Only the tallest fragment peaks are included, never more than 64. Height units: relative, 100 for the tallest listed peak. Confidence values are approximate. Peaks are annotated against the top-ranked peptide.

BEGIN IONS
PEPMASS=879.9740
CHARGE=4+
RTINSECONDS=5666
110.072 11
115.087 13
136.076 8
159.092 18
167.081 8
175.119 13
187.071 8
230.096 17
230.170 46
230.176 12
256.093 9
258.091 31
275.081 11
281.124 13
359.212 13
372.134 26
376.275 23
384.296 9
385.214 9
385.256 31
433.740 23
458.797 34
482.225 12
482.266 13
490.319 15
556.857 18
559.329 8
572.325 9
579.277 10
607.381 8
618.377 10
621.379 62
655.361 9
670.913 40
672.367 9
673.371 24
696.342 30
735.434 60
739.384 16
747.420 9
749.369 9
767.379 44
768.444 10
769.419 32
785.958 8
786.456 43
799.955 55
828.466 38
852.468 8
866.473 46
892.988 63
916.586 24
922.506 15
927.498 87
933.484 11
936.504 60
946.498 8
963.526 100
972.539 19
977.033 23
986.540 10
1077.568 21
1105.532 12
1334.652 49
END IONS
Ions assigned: 175.119 (y1 +R), 385.256 (y3 +PL), 672.367 (y6 +SAE), 769.419 (y7 +P), 385.214 (y7^2), 866.473 (y8 +P), 433.740 (y8^2), 963.526 (y9 +P), 482.266 (y9^2), 1077.568 (y10 +N), 1334.652 (y12 +PC(cam)), 359.212 (b1 +(tmt)-E), 559.329 (b3 +TV), 916.586 (b4 +K(tmt)), 458.797 (b4^2), 556.857 (b6^2 +PV), 621.379 (b7^2 +E), 670.913 (b8^2 +V), 735.434 (b9^2 +E), 799.955 (b10^2 +E), 828.466 (b11^2 +G), 892.988 (b12^2 +E), 936.504 (b13^2 +S), 946.498 (y9-NH3), 927.498 (b13-H2O^2), 977.033 (b14-H2O^2), 187.071 (int(EG)), 230.096 (int(PC(cam)-CO)), 258.091 (int(PC(cam))), 275.081 (int(C(cam)N)), 372.134 (int(PC(cam)N)), 482.225 (int(PPSAE)), 579.277 (int(PPPSAE)), 230.170 (tag ion)
Candidate peptides:
1. (tmt)-ETVK(tmt)PVEVEEGESVVLPC(cam)NPPPSAEPLR [99%]
Elemental formula: C149[13C]8H256N36[15N]2O50S | Calculated monoisotopic mass: 3515.8587 Da | Mass error: +2.3 ppm | Matched intensity: 71% | Backbone bonds with an ion: 19 of 27 | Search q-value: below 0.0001 | Protein's organism: Homo sapiens | Measured neutral mass: 3515.867 Da
Likely also present: (tmt)-DNLTLWTSDMQGDGEEQNK(tmt) (3+, m/z 880.43): 376.275 (y1), 490.319 (y2), 572.325 (b3), 618.377 (y3), 673.371 (b4), 747.420 (y4), 786.456 (b5), 933.484 (y6), 972.539 (b6), 1105.532 (y8)

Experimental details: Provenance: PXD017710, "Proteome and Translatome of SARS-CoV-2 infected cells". Species: Homo sapiens. enzyme=trypsin. Instrument = Q Exactive HF; fragmentation = HCD.